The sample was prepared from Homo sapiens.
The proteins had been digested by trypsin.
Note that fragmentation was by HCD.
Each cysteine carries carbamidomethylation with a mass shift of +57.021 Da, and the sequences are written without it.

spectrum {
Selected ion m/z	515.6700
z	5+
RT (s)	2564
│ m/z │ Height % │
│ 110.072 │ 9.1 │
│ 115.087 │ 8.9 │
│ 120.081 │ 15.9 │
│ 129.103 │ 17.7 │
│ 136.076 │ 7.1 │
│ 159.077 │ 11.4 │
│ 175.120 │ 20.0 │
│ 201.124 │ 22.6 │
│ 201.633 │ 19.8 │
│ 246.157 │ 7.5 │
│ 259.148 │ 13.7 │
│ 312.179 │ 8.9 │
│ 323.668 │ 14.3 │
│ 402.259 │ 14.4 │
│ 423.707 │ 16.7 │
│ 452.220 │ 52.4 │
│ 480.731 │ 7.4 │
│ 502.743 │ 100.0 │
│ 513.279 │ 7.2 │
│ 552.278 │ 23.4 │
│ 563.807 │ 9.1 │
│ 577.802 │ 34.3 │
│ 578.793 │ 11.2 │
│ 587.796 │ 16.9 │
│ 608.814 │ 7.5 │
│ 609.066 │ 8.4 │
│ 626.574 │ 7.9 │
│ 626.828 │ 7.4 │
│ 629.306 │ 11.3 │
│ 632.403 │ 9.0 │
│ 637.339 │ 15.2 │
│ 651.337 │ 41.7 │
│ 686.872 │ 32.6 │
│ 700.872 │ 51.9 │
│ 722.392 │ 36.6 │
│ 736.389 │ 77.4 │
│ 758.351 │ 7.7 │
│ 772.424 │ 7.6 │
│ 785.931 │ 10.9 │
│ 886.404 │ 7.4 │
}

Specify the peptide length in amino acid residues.
The peptide has 23 residues.

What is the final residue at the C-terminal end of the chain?
R = arginine.

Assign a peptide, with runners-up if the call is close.
* AAERQEALREFVAVTGAEEDRAR, probability 0.99

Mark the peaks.
ion	m/z
y9^2	502.743
b13^2	736.389
y8^2	452.220
b12^2	700.872
b11^2	651.337
b10^2	577.802
y10^2	552.278
int VT	201.124
y1	175.120
y3^2	201.633
y11^2	587.796
y7^2	423.707
imm(F)	120.081
y3	402.259
y5^2	323.668
y4^2	259.148
int TG	159.077
y5-NH3	629.306
y11-H2O^2	578.793
b14^2	785.931
a2	115.087
y6-NH3	758.351
y2	246.157
y8-NH3	886.404
b9^2	513.279

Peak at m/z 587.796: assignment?
The peak at m/z 587.796 is the ion y11^2, which here means the last 11 residues (AVTGAEEDRAR), charge 2+.